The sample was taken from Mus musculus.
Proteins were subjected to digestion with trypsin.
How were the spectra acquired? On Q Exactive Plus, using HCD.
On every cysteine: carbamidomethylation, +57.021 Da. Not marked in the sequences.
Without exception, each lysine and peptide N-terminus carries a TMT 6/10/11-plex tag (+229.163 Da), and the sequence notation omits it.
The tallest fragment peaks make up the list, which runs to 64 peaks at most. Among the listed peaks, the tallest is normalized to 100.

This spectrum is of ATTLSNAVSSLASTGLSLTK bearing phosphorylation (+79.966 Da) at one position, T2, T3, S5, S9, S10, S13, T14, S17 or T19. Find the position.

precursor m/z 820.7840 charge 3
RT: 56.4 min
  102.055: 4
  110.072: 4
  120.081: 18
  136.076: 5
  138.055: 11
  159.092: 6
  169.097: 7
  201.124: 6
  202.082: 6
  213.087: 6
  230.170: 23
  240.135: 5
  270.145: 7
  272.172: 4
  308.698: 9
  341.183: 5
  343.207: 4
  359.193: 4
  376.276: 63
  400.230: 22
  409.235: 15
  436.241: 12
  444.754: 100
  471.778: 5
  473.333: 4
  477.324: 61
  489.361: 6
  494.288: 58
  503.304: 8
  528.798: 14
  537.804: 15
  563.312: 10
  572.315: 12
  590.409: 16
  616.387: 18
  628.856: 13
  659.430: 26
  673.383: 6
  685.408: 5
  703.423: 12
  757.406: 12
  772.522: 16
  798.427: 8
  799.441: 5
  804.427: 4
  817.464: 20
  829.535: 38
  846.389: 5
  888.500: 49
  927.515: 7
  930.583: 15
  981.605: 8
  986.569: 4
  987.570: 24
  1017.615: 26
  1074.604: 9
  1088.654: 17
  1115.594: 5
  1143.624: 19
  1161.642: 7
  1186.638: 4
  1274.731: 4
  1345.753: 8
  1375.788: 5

The residue carrying it is S17: ATTLSNAVSSLASTGLS(ph)LTK. The fragment evidence, y2 at 477.324 and y3 at 590.409, agrees with S17 but not with T19. With the modification on S17 there is a fit to y4 at 757.406 and y6 at 927.515; with it on T14 there is not. The modification must be on S17, not on S13, to fit y4 at 757.406 and y6 at 927.515.

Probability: 0.99
Explained peaks: 376.28 (y1) | 477.32 (y2) | 888.50 (b7) | 829.54 (y6-H3PO4) | 659.43 (y4-H3PO4) | 1017.62 (y8-H3PO4) | 987.57 (b8) | 230.17 (tag ion) | 817.46 (b6) | 1143.62 (b10-H2O) | 616.39 (b4) | 1088.65 (y9-H3PO4) | 590.41 (y3) | 772.52 (y5-H3PO4) | 930.58 (y7-H3PO4) | 757.41 (y4) | 703.42 (b5) | 1074.60 (b9) | 503.30 (b3) | 1345.75 (b12) | 927.52 (y6) | 1161.64 (b10) | 201.12 (int(LS)) | 202.08 (int(SN)) | 685.41 (b5-H2O) | 1115.59 (y8) | 1375.79 (y12-H3PO4) | 1274.73 (b11) | 359.19 (int(SSLA)) | 1186.64 (y9)